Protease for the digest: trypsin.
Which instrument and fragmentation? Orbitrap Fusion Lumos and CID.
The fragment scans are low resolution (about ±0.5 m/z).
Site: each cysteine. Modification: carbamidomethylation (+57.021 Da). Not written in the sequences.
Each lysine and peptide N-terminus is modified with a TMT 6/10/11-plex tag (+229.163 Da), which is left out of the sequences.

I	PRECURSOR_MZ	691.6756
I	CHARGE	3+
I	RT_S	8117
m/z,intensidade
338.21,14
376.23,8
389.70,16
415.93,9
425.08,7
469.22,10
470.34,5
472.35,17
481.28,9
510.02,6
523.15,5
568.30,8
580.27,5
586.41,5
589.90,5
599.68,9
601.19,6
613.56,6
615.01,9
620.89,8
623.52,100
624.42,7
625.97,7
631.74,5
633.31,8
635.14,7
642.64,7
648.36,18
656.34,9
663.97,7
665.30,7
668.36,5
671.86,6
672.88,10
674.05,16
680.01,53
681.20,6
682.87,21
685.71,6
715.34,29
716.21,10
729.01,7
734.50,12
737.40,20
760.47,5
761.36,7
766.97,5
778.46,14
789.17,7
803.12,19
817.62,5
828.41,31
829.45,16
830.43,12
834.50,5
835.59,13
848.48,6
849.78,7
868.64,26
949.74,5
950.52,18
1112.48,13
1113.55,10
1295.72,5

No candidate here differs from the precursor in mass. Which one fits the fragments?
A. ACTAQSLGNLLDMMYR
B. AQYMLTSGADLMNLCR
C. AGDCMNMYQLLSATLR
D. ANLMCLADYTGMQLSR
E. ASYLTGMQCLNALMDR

Result: A, ACTAQSLGNLLDMMYR.

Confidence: 99%
Identified fragments: 338.21 = y2, 469.22 = y3, 481.28 = b7 2+, 510.02 = b8 2+, 613.56 = y10 2+, 623.52 = b10 2+, 633.31 = b4, 680.01 = b11 2+, 715.34 = y5, 716.21 = y5 isotope, 737.40 = b12 2+, 761.36 = b5, 803.12 = b13 2+, 828.41 = y6, 829.45 = y6 isotope, 848.48 = b6, 868.64 = b14 2+, 1112.48 = y9, 1113.55 = y9 isotope